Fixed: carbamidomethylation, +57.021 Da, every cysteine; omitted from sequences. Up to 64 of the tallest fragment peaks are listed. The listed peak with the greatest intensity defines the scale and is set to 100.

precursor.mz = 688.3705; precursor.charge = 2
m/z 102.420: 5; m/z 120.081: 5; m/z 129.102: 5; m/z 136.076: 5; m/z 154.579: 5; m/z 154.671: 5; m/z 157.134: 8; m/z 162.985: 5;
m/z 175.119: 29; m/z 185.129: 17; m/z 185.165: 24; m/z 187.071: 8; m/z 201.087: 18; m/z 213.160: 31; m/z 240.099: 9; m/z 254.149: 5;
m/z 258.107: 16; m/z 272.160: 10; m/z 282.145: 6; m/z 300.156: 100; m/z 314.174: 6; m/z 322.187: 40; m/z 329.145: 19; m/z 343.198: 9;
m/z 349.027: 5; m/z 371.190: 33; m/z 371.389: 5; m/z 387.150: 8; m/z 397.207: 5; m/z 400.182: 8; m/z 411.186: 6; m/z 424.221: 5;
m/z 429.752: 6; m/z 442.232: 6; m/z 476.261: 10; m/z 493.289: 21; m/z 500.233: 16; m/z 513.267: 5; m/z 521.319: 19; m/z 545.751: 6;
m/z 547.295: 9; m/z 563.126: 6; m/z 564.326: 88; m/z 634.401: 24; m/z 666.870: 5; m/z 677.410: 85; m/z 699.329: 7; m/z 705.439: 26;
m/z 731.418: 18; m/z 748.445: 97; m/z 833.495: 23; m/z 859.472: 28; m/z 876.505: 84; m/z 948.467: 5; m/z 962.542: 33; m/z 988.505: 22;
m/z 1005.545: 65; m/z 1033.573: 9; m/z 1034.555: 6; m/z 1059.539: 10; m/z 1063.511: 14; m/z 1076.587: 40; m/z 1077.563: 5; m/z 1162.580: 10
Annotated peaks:
m/z 175.12: y1
m/z 322.19: y2
m/z 493.29: y3
m/z 564.33: y4
m/z 677.41: y5
m/z 748.45: y6
m/z 876.51: y7
m/z 1005.55: y8
m/z 1076.59: y9
m/z 187.07: b2
m/z 300.16: b3
m/z 371.19: b4
m/z 500.23: b5
m/z 699.33: b7
m/z 476.26: y3-NH3
m/z 547.30: y4-NH3
m/z 731.42: y6-NH3
m/z 859.47: y7-NH3
m/z 282.15: b3-H2O
m/z 272.16: a3
m/z 343.20: a4
m/z 157.13: int. LA-CO
m/z 185.13: int. LA
m/z 201.09: int. AE
m/z 240.10: int. EQ-H2O
m/z 258.11: int. EQ
m/z 329.15: int. AEQ
m/z 400.18: int. AEQA
m/z 442.23: int. LAEQ
m/z 120.08: imm(F)
Best hit: ADLAEQAIAK[Carbamyl]FR - probable, 90%
Calculated monoisotopic mass: 1374.7256 Da; Precursor error: +0.6 ppm; Explained intensity: 71%; Cleavages seen: 10 of 11; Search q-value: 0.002; From protein: Myosin heavy chain, muscle (ANN_16030, A0ABQ8SHU0); Observed mass: 1374.726 Da; Order not shown by the fragments: A1-D2

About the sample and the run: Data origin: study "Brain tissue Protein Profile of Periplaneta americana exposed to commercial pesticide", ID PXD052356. Derived from Periplaneta americana. Proteome of brain tissue from American cockroaches killed by exposure to a commercial pesticide (Laxman Rekha) was profiled to identify proteins expressed under pesticide stress. A single pooled brain lysate from treated insects was analysed. Sample details: material: brain tissue; treatment: commercial pesticide (Laxman Rekha). Proteolytic enzyme: trypsin. How were the spectra acquired? On Q Exactive, using HCD.